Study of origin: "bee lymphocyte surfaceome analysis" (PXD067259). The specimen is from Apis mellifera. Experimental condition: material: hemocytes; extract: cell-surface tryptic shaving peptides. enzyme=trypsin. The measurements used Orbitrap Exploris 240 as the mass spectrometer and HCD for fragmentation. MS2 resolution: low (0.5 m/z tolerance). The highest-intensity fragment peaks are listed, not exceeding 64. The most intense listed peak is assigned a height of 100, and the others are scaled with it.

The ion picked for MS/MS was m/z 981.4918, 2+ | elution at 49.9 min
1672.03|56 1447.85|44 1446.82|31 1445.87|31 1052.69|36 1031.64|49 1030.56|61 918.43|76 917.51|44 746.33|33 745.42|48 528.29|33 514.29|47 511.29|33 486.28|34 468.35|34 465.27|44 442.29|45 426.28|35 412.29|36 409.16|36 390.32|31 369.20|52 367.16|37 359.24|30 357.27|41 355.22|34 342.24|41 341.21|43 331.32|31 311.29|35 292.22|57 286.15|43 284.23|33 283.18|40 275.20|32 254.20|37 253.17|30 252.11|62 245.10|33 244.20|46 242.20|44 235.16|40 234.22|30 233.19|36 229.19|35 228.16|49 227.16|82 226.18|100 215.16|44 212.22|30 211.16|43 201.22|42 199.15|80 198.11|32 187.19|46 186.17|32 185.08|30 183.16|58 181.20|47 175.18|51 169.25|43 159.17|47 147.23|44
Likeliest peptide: YQPQGMNILGDLIEGTGR
Match confidence: 0.90
Modified residues: none | Chemical formula: C84H136N24O28S | Error: +0.7 ppm | Backbone bonds with an ion: 7 of 17 | Taxon: Apis mellifera | Observed mass: 1960.969 Da | Residues whose order the peaks leave open: Y1-Q2, P3-Q4, G5-I8, G10-D11, L12-E14, G15-G17
Explained peaks: {"y1": 175.18, "b2": 292.22, "y4": 390.32, "y7": 745.42, "y9": 917.51, "y10": 1030.56, "y10 13C": 1031.64, "y14": 1445.87, "y14 13C": 1446.82}